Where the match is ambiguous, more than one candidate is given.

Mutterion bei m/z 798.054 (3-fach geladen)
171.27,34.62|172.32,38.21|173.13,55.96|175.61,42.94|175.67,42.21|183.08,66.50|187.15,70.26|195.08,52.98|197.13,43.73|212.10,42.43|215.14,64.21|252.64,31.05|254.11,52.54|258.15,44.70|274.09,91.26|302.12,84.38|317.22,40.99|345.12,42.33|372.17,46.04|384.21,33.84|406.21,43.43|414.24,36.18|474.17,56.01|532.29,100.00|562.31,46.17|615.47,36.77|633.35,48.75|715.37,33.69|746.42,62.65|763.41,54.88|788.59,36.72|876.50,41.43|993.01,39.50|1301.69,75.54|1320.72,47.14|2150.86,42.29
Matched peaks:
258.15  y2-17
274.09  b2
345.12  b3
372.17  internal SFH
384.21  internal FHV
406.21  y3
474.17  b4
562.31  y5
633.35  y6
746.42  y7
1301.69  y12
Likeliest peptide: (+42.01)-AC(+57.02)AEFSFHVPSLEELAGVMQK
Conf.: 0.90
Other possibilities: none close
Modifications: acetylation on the N-terminus and carbamidomethylation on C2
Formula: C106H162N26O33S2
Explained intensity: 32%
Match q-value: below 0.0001
Protein match: Ester hydrolase C11orf54 (C11orf54, Q9H0W9)
Location: 2-22
Neutral mass: 2391.140 Da

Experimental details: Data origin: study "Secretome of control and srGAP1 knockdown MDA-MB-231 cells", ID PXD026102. The sample is from Homo sapiens. Sample conditions: strain: MDA-MB-231; material: conditioned medium (secretome); health: breast cancer; time: 48 h conditioning. The digest was prepared with trypsin. The data come from Q Exactive HF.